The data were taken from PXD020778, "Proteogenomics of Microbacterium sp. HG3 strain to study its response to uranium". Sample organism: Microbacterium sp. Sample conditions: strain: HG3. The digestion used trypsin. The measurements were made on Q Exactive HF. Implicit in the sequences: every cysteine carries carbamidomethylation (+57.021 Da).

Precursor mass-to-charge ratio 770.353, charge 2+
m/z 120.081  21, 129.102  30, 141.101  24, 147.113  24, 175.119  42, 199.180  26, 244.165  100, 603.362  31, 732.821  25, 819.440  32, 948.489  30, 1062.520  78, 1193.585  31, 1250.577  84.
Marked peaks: y1 (175.119), y5 (603.362), y7 (819.440), y8 (948.489), y9 (1062.520), y10 (1193.585), y11 (1250.577)
Candidate: ASMGMNETDLMALR [99%]
Mods: none; Molecular formula: C61H106N18O22S3; Precursor neutral mass: 1538.691 Da; Order not fixed by the main ion series: A1-M3, T8-D9, L10-L13